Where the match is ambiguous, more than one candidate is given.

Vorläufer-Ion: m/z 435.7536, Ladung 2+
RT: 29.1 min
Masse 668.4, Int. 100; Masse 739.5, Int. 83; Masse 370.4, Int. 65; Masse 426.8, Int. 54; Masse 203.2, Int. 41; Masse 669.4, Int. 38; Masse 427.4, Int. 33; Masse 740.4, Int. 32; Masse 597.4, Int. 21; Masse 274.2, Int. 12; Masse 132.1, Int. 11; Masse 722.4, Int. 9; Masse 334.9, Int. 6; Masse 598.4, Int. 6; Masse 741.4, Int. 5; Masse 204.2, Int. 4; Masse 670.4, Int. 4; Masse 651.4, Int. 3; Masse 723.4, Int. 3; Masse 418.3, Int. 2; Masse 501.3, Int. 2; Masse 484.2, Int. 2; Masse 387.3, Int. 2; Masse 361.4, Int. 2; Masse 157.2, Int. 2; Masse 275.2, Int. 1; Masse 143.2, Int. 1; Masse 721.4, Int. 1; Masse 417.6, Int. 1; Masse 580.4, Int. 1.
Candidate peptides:
#1 QLQNLAAL: 0.99
PTMs: none | Precursor error: -5.1 ppm | Explained intensity: 88% | Cleavages seen: 4 of 7 | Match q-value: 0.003 | Observed mass: 869.493 Da | Specificity: one end was not made by the enzyme | Order taken from the database: Q1-Q3, N4-L5
Explained peaks: 132.1: y1, 203.2: y2, 274.2: y3, 370.4: b3, 426.8: precursor-H2O++, 501.3: y5, 580.4: b5-NH3, 597.4: b5, 598.4: b5 isotope, 651.4: b6-NH3, 668.4: b6, 669.4: b6 isotope, 721.4: b7-H2O, 722.4: b7-NH3, 723.4: b7-NH3 isotope, 739.5: b7, 740.4: b7 isotope

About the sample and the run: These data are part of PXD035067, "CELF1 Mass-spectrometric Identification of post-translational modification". The sample derives from Homo sapiens. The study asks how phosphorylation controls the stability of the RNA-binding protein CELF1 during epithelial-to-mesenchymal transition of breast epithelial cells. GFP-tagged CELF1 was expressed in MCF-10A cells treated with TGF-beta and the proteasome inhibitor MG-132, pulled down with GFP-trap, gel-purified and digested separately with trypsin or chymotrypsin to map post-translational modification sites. Recorded for this sample: strain: MCF-10A; material: cells, GFP-CELF1 immunoprecipitate gel band; genotype: overexpression of GFP-tagged wild-type CELF1; extract: chymotrypsin digest. The digestion used chymotrypsin. Fragmentation: CID; instrument: Orbitrap Fusion Lumos. The fragment scans are low resolution (about ±0.5 m/z).